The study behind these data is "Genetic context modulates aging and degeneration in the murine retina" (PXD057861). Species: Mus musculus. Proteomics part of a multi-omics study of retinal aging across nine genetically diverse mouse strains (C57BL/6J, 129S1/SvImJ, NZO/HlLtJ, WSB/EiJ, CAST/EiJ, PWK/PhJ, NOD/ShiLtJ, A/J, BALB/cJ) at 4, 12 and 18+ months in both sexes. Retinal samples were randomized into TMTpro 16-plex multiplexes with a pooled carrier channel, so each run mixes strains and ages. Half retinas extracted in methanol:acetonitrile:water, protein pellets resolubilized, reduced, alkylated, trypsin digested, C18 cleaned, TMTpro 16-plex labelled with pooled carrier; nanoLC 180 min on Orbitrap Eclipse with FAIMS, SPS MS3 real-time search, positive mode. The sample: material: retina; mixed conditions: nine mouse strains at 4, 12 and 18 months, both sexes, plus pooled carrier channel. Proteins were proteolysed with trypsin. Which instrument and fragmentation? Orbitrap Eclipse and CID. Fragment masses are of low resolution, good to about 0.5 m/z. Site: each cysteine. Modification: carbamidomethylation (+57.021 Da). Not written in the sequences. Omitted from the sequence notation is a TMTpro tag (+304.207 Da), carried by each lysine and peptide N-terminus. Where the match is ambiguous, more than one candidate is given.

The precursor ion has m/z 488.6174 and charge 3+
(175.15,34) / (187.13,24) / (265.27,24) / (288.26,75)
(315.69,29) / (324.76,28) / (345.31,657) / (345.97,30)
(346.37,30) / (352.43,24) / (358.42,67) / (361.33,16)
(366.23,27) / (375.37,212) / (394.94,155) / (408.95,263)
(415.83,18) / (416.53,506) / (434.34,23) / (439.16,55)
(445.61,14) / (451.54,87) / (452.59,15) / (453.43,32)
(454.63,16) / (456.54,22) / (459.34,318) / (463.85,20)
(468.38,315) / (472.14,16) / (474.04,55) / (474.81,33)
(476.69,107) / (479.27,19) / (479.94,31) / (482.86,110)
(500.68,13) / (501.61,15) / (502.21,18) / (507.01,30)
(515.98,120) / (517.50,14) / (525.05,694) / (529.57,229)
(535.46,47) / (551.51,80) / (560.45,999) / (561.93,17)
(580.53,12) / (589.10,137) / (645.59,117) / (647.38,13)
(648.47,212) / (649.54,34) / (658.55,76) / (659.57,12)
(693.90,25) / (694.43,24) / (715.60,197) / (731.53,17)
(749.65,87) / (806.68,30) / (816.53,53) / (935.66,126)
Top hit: ETLTGELAGLR - high
Mods: only the fixed ones; Elemental formula: C57[13C]7H111N15[15N]2O21; Monoisotopic mass: 1462.8316 Da; Mass error: -0.8 ppm; Matched intensity: 86%; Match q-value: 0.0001; Protein match: Rootletin (Crocc, Q8CJ40); Residues: 943-953; Precursor neutral mass: 1462.830 Da
Ions assigned:
m/z 175.15: y1
m/z 265.27: y5²⁺
m/z 288.26: y2
m/z 345.31: y3
m/z 358.42: y7²⁺
m/z 375.37: b4²⁺
m/z 394.94: b5-H2O²⁺
m/z 408.95: y8²⁺
m/z 416.53: y4
m/z 434.34: b1
m/z 459.34: b6-H2O²⁺
m/z 468.38: b6²⁺
m/z 482.86: precursor-H2O³⁺
m/z 515.98: y10²⁺ or b7-H2O²⁺
m/z 525.05: b7²⁺
m/z 529.57: y5
m/z 535.46: b2
m/z 551.51: b8-H2O²⁺
m/z 560.45: b8²⁺
m/z 589.10: b9²⁺
m/z 645.59: b10²⁺
m/z 648.47: b3
m/z 649.54: b3 13C
m/z 658.55: y6
m/z 659.57: y6 13C
m/z 715.60: y7
m/z 749.65: b4
m/z 806.68: b5
m/z 816.53: y8
m/z 935.66: b6